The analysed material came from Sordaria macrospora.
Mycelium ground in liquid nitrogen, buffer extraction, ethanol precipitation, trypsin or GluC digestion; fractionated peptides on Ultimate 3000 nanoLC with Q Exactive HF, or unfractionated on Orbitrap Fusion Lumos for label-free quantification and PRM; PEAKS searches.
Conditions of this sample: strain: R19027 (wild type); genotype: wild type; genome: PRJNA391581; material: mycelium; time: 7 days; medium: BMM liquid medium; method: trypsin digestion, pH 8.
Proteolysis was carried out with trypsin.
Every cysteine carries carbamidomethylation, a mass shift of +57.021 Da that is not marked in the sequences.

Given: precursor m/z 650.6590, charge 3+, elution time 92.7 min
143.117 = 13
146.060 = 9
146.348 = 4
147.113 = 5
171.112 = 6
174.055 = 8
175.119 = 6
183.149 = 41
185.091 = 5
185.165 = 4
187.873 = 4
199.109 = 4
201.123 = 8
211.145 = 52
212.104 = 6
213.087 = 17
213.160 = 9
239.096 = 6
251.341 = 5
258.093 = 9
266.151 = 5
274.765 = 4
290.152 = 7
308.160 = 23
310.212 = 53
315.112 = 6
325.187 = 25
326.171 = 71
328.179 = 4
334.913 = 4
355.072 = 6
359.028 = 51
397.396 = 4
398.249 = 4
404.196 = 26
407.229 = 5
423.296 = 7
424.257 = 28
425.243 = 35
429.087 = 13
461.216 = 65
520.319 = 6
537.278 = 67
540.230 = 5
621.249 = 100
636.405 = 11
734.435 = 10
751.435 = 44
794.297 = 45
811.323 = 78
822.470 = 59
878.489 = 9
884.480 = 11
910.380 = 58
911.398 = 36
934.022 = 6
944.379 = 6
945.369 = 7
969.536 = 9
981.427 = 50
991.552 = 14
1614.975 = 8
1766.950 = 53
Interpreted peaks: 143.117 internal AV-CO, 147.113 y1, 171.112 internal AV, 183.149 internal PI-CO, 185.165 internal IV-CO, 211.145 internal PI, 212.104 b2, 213.160 internal IV, 258.093 internal PC, 290.152 internal VW(+3.99), 308.160 b3-NH3, 310.212 internal PIV, 315.112 internal CGP, 325.187 b3, 404.196 y3, 407.229 b4-NH3, 423.296 internal PIVI, 424.257 b4, 461.216 y4, 621.249 y5, 636.405 b6, 751.435 b7, 794.297 y6-NH3, 811.323 y6, 822.470 b8, 969.536 b9, 981.427 y8
Rank 1: NPIVIVDAFAVW(+3.99)CGPCK (90%)
Molecular formula: C88H136N22O24S2
Intensity explained: 58%
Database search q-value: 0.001
Protein match: Thioredoxin domain-containing protein (SMACR_04684, A0A8S8ZNI7)
Residues: 56-72
Protein's organism: Sordaria macrospora
Order not shown by the fragments: N1-P2, I5-V6, A10-V11, P15-C16